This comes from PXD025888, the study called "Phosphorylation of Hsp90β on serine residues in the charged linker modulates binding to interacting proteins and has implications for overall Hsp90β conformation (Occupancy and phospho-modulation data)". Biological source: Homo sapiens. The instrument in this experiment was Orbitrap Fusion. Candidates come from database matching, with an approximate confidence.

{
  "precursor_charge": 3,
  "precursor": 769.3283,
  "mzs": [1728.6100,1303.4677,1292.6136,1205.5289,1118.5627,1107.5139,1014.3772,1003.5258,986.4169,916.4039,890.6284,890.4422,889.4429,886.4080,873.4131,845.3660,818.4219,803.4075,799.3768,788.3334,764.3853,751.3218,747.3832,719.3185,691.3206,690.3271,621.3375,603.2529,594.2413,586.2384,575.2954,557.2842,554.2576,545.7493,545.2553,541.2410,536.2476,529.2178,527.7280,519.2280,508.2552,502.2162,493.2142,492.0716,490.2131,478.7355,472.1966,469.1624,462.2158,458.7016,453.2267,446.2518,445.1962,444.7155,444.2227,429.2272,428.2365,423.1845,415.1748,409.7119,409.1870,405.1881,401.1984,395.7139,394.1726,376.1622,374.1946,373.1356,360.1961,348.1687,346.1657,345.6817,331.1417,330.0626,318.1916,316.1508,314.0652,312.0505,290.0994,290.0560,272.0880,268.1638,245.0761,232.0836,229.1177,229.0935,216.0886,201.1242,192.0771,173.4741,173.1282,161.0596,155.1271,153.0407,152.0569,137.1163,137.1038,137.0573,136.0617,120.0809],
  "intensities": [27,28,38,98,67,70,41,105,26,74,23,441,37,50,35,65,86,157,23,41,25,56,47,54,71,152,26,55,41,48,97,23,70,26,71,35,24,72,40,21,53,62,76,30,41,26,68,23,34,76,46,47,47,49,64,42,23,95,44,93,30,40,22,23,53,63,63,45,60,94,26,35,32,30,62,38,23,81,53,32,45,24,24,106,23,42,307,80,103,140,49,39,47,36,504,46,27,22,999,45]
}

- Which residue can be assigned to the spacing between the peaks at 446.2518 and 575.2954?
  A difference of 129.0436 is observed; it matches glutamate (E), residue mass 129.0426.

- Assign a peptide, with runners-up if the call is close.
  R[+10.0083]TGS[+79.9663]NIS[+79.9663]GASSDISLDEQYK[+8.0142]
How sure: good

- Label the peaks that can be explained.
  y1 (155.1271), y2 (318.1916), y3 (446.2518), y4 (575.2954), y5 (690.3271), y6 (803.4075), y7 (890.4422), y8 (1003.5258), y9 (1118.5627), y11 (1292.6136), b2 (268.1638), b6 (719.3185), b9 (1014.3772), b12 (1303.4677), y1-H2O (137.1163), y3-H2O (428.2365), y3-NH3 (429.2272), y4-H2O (557.2842), y7-NH3 (873.4131), b5-H3PO4 (508.2552), b6-H3PO4 (621.3375), b7-H3PO4 (788.3334), b8-H3PO4 (845.3660), b8-H3PO4(2+) (423.1845), b9-H3PO4 (916.4039), b9-H3PO4(2+) (458.7016), b10-H3PO4(2+) (502.2162), b12-H3PO4(2+) (603.2529), a6 (691.3206), SSD-H2O internal (272.0880), SSD internal (290.0994), SDI internal (316.1508), DEQ internal (373.1356), SLDE internal (445.1962)